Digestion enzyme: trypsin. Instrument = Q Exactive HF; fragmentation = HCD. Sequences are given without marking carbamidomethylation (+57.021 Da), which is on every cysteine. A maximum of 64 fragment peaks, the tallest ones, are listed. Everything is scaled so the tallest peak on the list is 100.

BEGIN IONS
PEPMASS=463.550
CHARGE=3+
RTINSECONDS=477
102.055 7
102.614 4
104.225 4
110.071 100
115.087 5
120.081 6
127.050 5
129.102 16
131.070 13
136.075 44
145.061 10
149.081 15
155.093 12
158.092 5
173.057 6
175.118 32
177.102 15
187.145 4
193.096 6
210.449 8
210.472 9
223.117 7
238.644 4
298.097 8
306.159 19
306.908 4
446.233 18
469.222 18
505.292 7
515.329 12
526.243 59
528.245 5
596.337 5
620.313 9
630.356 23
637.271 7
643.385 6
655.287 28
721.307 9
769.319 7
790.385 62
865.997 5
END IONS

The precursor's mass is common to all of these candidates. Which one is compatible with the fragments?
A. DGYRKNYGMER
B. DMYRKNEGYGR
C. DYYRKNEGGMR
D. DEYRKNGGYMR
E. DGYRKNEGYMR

The answer is E.

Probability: 99%
Peaks accounted for: 526.24 y(4), 136.08 immonium Y, 175.12 y(1), 655.29 y(5), 306.16 y(2), 469.22 y(3), 145.06 a(2), 620.31 b(5), 102.06 immonium E, 637.27 y(5)-18, 173.06 b(2), 158.09 y(1)-17